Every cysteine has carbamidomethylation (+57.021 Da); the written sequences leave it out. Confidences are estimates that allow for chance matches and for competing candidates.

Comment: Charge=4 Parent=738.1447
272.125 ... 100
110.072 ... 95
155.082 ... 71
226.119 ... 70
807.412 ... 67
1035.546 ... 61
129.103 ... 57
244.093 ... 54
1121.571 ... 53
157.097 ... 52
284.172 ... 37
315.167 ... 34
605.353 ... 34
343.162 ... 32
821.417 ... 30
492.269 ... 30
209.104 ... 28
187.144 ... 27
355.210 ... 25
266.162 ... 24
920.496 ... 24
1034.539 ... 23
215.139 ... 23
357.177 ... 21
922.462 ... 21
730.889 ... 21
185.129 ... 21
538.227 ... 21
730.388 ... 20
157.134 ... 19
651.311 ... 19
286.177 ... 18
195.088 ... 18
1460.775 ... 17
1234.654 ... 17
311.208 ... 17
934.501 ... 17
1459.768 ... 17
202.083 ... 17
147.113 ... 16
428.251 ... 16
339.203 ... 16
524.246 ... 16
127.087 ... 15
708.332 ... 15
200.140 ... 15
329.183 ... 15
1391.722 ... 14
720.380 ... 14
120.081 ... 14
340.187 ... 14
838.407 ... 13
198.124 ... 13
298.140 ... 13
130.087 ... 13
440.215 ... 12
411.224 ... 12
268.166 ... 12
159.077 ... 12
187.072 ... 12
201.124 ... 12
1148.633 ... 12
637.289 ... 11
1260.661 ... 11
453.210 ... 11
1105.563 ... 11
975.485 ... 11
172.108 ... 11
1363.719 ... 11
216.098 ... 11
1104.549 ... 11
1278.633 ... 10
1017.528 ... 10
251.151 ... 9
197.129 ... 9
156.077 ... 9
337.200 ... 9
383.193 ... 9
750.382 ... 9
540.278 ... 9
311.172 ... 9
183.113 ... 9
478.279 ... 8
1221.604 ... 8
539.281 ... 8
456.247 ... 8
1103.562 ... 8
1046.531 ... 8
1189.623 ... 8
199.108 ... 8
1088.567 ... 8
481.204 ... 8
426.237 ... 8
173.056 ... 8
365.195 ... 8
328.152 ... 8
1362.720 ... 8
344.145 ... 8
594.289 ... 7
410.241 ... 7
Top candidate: VGDALTLAVGHLDDLPGALSNLSDLHAHK, high, 99%
Modifications: none
Elemental formula: C129H209N37O42
Intensity explained: 58%
Cleavages seen: 17 of 28
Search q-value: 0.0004
Observed mass: 2948.550 Da
Peak annotations:
mz,ion
110.072,immonium H
129.103,a2+
130.087,y1-NH3+
147.113,y1+
157.097,b2+
226.119,int PGA
244.093,int GDA
266.162,y2-H2O+
268.166,int LPG
272.125,b3+
284.172,y2+
286.177,int ALT
315.167,a4+
329.183,int GALS
337.200,y3-H2O+
339.203,int LPGA
343.162,b4+
344.145,int LDD
355.210,y3+
357.177,int GDAL
365.195,int AVGH
383.193,int DLPG
426.237,int PGALS
428.251,a5+
453.210,int SDLH
456.247,b5+
481.204,int HLDD
492.269,y4+
539.281,b6-H2O+
540.278,int PGALSN
605.353,y5+
720.380,y6+
730.388,y14++
730.889,y14++ 13C
807.412,y7+
920.496,y8+
1034.539,y9+
1046.531,y20-H2O++
1103.562,y10-H2O+
1104.549,y10-NH3+
1121.571,y10+
1234.654,y11+
1362.720,y13+
1363.719,y13+ 13C
1459.768,y14+
1460.775,y14+ 13C

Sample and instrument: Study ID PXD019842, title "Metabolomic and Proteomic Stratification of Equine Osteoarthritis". The sample was obtained from Equus caballus. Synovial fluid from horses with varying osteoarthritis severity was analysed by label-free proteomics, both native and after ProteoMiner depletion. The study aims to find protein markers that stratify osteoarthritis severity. Sample details: material: synovial fluid; extract: native (no depletion). Protein digestion was performed with trypsin. Analysis was carried out on Q Exactive.